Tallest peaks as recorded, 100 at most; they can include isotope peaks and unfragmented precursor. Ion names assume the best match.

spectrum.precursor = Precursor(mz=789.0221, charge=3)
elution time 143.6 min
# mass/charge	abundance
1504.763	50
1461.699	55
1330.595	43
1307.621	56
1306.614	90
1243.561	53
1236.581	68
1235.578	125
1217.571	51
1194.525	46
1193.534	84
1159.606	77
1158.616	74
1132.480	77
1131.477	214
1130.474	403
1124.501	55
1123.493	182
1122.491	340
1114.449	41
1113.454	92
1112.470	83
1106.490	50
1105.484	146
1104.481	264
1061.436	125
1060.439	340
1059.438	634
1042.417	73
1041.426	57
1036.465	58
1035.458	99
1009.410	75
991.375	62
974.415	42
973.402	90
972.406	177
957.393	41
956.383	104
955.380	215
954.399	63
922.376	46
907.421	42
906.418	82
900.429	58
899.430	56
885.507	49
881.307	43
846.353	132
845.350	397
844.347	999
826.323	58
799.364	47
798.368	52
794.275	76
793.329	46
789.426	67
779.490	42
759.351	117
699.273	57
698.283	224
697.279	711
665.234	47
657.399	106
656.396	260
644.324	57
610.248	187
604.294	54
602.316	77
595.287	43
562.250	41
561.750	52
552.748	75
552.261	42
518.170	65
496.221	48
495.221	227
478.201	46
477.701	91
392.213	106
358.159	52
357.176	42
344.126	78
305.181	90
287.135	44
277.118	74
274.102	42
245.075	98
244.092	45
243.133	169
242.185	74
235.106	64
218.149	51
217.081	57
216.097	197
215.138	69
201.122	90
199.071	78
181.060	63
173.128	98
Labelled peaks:
* 218.149 = y2
* 305.181 = y3
* 392.213 = y4
* 495.221 = y5
* 610.248 = y6
* 697.279 = y7
* 844.347 = y8
* 972.406 = y9
* 1059.438 = y10
* 1130.474 = y11
* 1243.561 = y12
* 1330.595 = y13
* 242.185 = b2
* 644.324 = b6
* 759.351 = b7
* 906.418 = b8
* 1035.458 = b9
* 1122.491 = b10
* 561.750 = b10^2+
* 1235.578 = b11
* 1306.614 = b12
* 201.122 = y2-17
* 954.399 = y9-18
* 955.380 = y9-17
* 477.701 = y9-18^2+
* 1041.426 = y10-18
* 1042.417 = y10-17
* 1112.470 = y11-18
* 1113.454 = y11-17
* 1104.481 = b10-18
* 552.748 = b10-18^2+
* 1217.571 = b11-18
* 199.071 = internal ES-18
* 216.097 = internal SQ
* 217.081 = internal ES
* 235.106 = internal FS
* 245.075 = internal ED
* 274.102 = internal SGE
* 277.118 = internal FE
* 287.135 = internal ASQ
* 478.201 = y9-18^2+ 13C
* 496.221 = y5 13C
* 562.250 = b10^2+ 13C
* 698.283 = y7 13C
* 845.350 = y8 13C
* 846.353 = y8 13C2
* 907.421 = b8 13C
* 956.383 = y9-17 13C
* 957.393 = y9-17 13C2
* 973.402 = y9 13C
* 1036.465 = b9 13C
* 1060.439 = y10 13C
* 1061.436 = y10 13C2
* 1105.484 = b10-18 13C
* 1106.490 = b10-18 13C2
* 1114.449 = y11-17 13C
* 1123.493 = b10 13C
* 1124.501 = b10 13C2
* 1131.477 = y11 13C
* 1132.480 = y11 13C2
* 1236.581 = b11 13C
* 1307.621 = b12 13C
Call: IKSGEEDFESLASQFSDCSSAK - 0.99
Mods: none
Mass error: +0.7 ppm
Residues the ladder does not order: I1-K2, S3-E6, A21-K22

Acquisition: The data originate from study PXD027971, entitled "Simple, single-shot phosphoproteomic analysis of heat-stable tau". Species in the dataset: Macaca mulatta and Rattus norvegicus. Sample conditions: material: dorsolateral prefrontal cortex; time: 28.6 years of age; age group: aged; extract: heat-stable fraction, total lysate (unenriched). Proteins were digested with trypsin. For these measurements the instrument was Q Exactive.